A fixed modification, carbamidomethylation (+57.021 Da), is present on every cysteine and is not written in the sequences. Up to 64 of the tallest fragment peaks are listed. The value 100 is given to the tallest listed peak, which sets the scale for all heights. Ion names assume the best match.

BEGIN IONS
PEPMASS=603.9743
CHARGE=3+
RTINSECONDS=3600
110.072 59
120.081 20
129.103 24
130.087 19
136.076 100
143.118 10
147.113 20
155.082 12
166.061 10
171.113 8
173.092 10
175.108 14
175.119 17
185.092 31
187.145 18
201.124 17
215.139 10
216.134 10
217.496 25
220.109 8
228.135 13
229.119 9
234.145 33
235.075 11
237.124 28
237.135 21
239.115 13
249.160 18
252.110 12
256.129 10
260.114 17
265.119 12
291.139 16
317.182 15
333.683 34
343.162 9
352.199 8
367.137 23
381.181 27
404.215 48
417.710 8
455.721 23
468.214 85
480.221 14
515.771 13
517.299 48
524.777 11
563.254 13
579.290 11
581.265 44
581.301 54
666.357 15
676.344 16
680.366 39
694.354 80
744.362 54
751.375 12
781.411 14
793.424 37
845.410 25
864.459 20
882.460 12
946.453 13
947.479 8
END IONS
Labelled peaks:
110.072	immonium H
129.103	y1-H2O
130.087	y1-NH3
136.076	immonium Y
143.118	VA-CO internal
147.113	y1
155.082	AT-H2O internal
171.113	VA internal
173.092	AT internal
187.145	a2
201.124	LS internal
215.139	b2
216.134	y2-H2O
229.119	DI internal
234.145	y2
235.075	SM(+15.99) internal
237.124	TY-CO internal
239.115	TH internal
252.110	HN internal
265.119	TY internal
291.139	b5++
317.182	y3-CH4SO
343.162	NDI internal
352.199	b3
367.137	HND internal
381.181	y3
404.215	y4-CH4SO
468.214	y4
480.221	HNDI internal
517.299	y5-CH4SO
524.777	b10-H2O++
563.254	b5-H2O
581.265	b5
581.301	y5
666.357	a6
676.344	b6-H2O
680.366	y6-CH4SO
694.354	b6
744.362	y6
781.411	y7-CH4SO
793.424	b7
845.410	y7
864.459	b8
882.460	y8-CH4SO
946.453	y8
ID: LTHNDIVATTYLSM(+15.99)SK (99%)
PTMs: oxidation on M14
Monoisotopic mass: 1808.8979 Da
Error: +1.8 ppm
Explained intensity: 79%
Bonds covered: 13 of 15
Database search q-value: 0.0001
Taxon: Homo sapiens
Measured neutral mass: 1808.901 Da
Residues whose order the peaks leave open: L1-T2, N4-D5

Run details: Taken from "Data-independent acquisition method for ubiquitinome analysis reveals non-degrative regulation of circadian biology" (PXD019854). The sample analysed here came from Homo sapiens. The sample: strain: U2OS; material: cells; treatment: MG132 (proteasome inhibitor); dose: 10 µM; time: 4 h; medium: DMEM with 10% fetal bovine serum; extract: diGly (K-ε-GG) antibody enrichment; fraction: pool P1. The peptides come from proteins digested with trypsin. Note that the data were acquired on Q Exactive with HCD fragmentation.